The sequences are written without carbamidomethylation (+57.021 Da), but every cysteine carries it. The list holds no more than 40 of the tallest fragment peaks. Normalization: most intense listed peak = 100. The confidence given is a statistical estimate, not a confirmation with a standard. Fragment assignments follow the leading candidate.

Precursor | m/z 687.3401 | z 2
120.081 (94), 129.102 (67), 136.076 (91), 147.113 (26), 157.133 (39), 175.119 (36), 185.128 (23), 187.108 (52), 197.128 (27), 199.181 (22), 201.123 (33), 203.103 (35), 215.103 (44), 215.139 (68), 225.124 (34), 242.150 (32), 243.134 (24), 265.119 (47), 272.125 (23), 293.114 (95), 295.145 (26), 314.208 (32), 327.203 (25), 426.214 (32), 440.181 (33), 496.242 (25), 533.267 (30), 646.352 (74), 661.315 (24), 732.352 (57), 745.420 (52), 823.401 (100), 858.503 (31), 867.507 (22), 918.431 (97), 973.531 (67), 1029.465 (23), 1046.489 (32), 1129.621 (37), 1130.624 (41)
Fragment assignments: 175.119 -> y1 +R | 661.315 -> y5 | 732.352 -> y6 +A | 918.431 -> y7 +W | 1046.489 -> y8 +Q | 215.103 -> b2 +DV | 1029.465 -> y8-17 | 187.108 -> a2
Sequence: DVLQWAEEVER (0.99)
Modified residues: none | Formula: C60H92N16O21 | Error: +2.4 ppm | Share of listed intensity explained: 21% | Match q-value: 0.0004 | Observed mass: 1372.666 Da | Order not shown by the fragments: D1-V2, E7-E10
Probable second peptide in the scan: ELGVDLVIEATGR (2+, m/z 686.38): 243.134 -> b2 | 533.267 -> y5 | 646.352 -> y6 | 745.420 -> y7 | 858.503 -> y8 | 973.531 -> y9 | 1129.621 -> y11

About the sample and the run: Proteins were proteolysed with trypsin. Precursors were fragmented using HCD; instrument: Orbitrap Exploris 480.